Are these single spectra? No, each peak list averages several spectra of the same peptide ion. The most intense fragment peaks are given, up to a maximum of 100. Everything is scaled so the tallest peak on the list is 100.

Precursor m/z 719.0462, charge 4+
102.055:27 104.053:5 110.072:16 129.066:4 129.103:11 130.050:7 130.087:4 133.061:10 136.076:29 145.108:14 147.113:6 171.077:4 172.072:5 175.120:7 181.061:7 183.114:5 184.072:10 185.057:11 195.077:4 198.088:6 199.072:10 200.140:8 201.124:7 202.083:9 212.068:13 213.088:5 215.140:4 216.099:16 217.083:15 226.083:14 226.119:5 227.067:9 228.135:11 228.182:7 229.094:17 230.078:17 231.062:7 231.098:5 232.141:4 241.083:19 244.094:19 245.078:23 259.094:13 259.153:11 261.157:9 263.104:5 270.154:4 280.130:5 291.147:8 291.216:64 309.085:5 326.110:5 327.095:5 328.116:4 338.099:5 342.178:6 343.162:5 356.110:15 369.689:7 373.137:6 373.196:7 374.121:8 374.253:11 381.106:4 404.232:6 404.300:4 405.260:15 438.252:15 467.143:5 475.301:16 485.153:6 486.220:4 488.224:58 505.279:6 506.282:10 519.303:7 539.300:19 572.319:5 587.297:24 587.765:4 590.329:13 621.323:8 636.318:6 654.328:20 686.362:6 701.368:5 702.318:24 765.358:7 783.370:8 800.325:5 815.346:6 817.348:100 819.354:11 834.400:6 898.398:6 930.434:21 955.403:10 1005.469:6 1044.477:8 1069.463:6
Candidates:
#1 [+144.1021]-NNDVDDINEEEDEEGNDEDTM[+15.9949]K[+144.1021] (confidence 0.99)
Modified residues: an iTRAQ 4-plex tag on the N-terminus, oxidation on M21 and an iTRAQ 4-plex tag on K22 | Calculated mass: 2872.1556 Da | Bonds covered: 15 of 21
Labelled peaks:
imm(E) 102.055
imm(M) 104.053
tag ion 145.108
b1 259.153
y3(2+) 270.154
y1 291.216
int. DIN 343.162
int. EED-18 356.110
int. NEE 373.137
b2 373.196
int. EED 374.121
y2-64 374.253
y2 438.252
y3-64 475.301
int. INEE 486.220
b3 488.224
y3 539.300
b4 587.297
y4-64 590.329
y4-18 636.318
y4 654.328
b5 702.318
y5-18 765.358
y5 783.370
b6-17 800.325
b6 817.348
y6-64 834.400
y6 898.398
b7 930.434
y8-64 1005.469
b8 1044.477
y8 1069.463

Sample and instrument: The origin of the sample is Plasmodium falciparum. Peptide fragmentation: HCD.